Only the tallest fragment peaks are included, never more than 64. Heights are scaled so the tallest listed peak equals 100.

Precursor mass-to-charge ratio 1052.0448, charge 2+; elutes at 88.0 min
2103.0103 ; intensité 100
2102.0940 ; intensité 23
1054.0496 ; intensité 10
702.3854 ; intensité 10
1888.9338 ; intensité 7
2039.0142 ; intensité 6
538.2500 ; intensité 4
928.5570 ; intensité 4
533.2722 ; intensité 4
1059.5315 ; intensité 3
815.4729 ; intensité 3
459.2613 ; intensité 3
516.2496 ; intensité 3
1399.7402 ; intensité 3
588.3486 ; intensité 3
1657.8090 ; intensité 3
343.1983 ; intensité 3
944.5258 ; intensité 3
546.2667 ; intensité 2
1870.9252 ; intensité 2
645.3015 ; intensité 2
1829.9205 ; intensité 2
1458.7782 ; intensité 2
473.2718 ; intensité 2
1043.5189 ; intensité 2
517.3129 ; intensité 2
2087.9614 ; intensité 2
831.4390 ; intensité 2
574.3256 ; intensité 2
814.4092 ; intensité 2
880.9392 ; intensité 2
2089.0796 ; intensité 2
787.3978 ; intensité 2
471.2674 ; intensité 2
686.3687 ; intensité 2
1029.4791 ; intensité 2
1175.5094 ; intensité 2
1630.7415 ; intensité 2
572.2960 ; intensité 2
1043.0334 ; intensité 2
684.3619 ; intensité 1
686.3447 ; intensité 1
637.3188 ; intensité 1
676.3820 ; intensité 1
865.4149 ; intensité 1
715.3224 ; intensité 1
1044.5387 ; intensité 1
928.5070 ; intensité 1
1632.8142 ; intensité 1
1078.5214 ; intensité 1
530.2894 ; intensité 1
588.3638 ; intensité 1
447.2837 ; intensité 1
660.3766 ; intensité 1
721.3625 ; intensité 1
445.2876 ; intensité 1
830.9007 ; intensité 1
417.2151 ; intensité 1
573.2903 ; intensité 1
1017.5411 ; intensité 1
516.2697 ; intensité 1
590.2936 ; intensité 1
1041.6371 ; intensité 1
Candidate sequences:
#1 TIQQC(+71.04)C(+71.04)ENILLNAAWLK (0.99)
Modifications: propionamide on C5 and propionamide on C6; Molecular formula: C92H151N25O27S2; Share of listed intensity explained: 19%; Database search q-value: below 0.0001; Precursor neutral mass: 2102.075 Da; Order not fixed by the main ion series: T1-I2, C6-N8, W15-K17
Annotated peaks: b3 = 343.1983 | y4 = 517.3129 | y5 = 588.3486 | b5 = 645.3015 | y6 = 702.3854 | y7 = 815.4729 | y14++ = 880.9392 | y8 = 928.5570 | y9 = 1041.6371 | precursor-H2O++ = 1043.0334 | precursor-NH3++ = 1043.5189 | b9 = 1175.5094 | y12 = 1458.7782 | y13 = 1632.8142 | b14 = 1657.8090 | y15-H2O = 1870.9252 | y15 = 1888.9338

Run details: The sample was sourced from Homo sapiens. Enzymatic digestion was performed using trypsin. Instrument: timsTOF Pro.